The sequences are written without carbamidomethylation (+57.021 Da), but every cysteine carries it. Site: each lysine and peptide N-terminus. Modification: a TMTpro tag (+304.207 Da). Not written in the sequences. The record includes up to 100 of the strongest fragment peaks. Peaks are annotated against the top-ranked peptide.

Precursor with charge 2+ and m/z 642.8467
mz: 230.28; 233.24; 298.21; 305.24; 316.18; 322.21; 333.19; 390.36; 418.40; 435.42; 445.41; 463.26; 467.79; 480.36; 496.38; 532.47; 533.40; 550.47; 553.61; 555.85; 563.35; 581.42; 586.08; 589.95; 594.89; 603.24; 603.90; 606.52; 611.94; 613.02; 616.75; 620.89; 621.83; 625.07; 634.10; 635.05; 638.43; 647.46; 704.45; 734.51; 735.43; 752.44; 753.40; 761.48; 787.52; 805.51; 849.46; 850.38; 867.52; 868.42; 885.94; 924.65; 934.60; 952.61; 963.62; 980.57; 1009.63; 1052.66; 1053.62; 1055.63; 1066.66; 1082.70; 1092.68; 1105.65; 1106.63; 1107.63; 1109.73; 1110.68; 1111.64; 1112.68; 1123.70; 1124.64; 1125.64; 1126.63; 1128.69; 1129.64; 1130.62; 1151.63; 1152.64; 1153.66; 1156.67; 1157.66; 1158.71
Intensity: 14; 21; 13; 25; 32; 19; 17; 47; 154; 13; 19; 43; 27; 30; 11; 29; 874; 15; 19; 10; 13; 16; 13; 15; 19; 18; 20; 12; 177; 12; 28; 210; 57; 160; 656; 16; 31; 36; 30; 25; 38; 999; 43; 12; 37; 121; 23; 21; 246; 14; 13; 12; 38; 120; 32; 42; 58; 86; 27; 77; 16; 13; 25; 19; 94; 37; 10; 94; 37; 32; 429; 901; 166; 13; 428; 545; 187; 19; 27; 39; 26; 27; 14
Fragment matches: 480.36 y4 | 638.43 y6 +GT | 752.44 y7 +N | 867.52 y8 +D | 418.40 b1 +I | 533.40 b2 +D | 647.46 b3 +N | 704.45 b4 +G | 805.51 b5 +T | 952.61 b6 +F | 1009.63 b7 +G | 1110.68 b8 +T | 316.18 y3-NH3 | 463.26 y4-NH3 | 734.51 y7-H2O | 735.43 y7-NH3 | 849.46 y8-H2O | 787.52 b5-H2O | 934.60 b6-H2O | 1092.68 b8-H2O | 390.36 a1 | 634.10 parent-H2O²⁺ | 753.40 y7 M+1 | 868.42 y8 M+1 | 1111.64 b8 M+1
Candidate: IDNGTFGTR
Chance of being right: 0.99
Modified residues: only the fixed ones | Elemental formula: C49[13C]7H90N14[15N]2O18 | Monoisotopic mass: 1283.6795 Da | Mass error: -0.5 ppm | Share of listed intensity explained: 47% | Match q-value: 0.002 | Protein match: Polyribonucleotide nucleotidyltransferase (pnp, A0A5P2BTB1) | Protein positions: 12-20 | Taxon: Streptomyces venezuelae | Observed mass: 1283.679 Da | Specificity: one end was not made by the enzyme | Residues the ladder does not order: none

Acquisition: organism=Streptomyces venezuelae. Digestion enzyme: trypsin. The measurements used Orbitrap Eclipse as the mass spectrometer and CID for fragmentation. Fragment m/z values are accurate only to about 0.5.